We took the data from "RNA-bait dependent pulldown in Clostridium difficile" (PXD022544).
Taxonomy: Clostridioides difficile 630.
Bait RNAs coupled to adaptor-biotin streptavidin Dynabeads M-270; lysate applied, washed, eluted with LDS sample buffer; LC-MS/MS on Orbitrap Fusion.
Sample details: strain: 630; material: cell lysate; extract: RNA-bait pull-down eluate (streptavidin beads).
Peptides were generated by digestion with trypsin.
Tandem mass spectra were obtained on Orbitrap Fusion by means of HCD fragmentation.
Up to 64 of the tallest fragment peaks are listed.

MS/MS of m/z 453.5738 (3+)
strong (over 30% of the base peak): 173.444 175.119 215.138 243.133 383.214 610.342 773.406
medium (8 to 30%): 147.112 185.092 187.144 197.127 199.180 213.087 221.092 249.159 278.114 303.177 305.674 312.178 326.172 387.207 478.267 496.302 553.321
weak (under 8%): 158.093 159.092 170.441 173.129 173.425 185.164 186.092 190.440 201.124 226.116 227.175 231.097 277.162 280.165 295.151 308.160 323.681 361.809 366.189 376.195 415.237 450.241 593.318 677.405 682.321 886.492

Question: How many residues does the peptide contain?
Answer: It contains 12 residues.

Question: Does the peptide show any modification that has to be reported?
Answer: None.

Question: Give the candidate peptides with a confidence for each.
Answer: ETLEIYGGIAHR (prob. 0.99)

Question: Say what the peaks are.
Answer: 610.342 (y6) | 773.406 (y7) | 383.214 (y3) | 215.138 (internal TL) | 175.119 (y1) | 243.133 (internal LE) | 553.321 (y5) | 187.144 (internal TL-CO) | 312.178 (y2) | 496.302 (y4) | 197.127 (internal TL-H2O) | 305.674 (y6²⁺) | 326.172 (b3-H2O) | 213.087 (b2-H2O) | 387.207 (y7²⁺) | 278.114 (internal YGG) | 221.092 (internal YG) | 886.492 (y8) | 593.318 (y6-NH3) | 366.189 (y3-NH3) | 295.151 (y2-NH3) | 158.093 (y1-NH3) | 277.162 (y5²⁺) | 231.097 (b2)

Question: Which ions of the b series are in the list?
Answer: b2.

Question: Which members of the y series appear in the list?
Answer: y1, y2, y3, y4, y5, y6, y7 and y8.

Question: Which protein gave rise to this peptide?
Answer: GTP diphosphokinase (relA, Q183H8), residues 163 to 174.

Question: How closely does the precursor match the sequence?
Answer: The deviation from the calculated m/z of 453.5736 is +0.4 ppm.